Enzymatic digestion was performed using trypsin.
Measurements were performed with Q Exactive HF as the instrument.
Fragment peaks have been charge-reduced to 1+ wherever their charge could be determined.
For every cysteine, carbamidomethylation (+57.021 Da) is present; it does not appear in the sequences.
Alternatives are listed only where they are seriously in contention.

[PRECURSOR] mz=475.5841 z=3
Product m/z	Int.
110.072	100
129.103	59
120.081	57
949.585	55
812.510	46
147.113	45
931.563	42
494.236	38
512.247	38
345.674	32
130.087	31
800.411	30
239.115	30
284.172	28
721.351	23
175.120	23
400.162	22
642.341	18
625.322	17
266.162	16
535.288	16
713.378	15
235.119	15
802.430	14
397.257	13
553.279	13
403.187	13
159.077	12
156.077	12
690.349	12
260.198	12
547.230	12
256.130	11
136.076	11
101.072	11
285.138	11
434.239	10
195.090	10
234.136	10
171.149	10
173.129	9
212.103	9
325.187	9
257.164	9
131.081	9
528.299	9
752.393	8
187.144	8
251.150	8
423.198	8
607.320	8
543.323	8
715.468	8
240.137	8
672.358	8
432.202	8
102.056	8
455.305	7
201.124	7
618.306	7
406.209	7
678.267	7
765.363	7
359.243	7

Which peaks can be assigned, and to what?
- y1, 147.113
- y2, 284.172
- y3, 397.257
- y4, 528.299
- y5, 642.341
- y6, 713.378
- y7, 800.411
- b2, 239.115
- b5, 512.247
- y1-H2O, 129.103
- y1-NH3, 130.087
- y2-H2O, 266.162
- b4-H2O, 423.198
- b4-H2O++, 212.103
- b5-H2O, 494.236
- b6-H2O, 607.320
- H immonium, 110.072

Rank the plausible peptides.
THTTAISANMLHK (very strong)

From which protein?
Phenylalanine--tRNA ligase alpha subunit (SMACR_09396, A0A8S8ZH54), residues 342 to 354.

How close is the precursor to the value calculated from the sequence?
Calc. m/z 475.5820, error +4.4 ppm.

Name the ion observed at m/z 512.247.
The m/z 512.247 peak is b5, meaning the first 5 residues (THTTA), charge 1+.

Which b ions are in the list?
b2 and b5.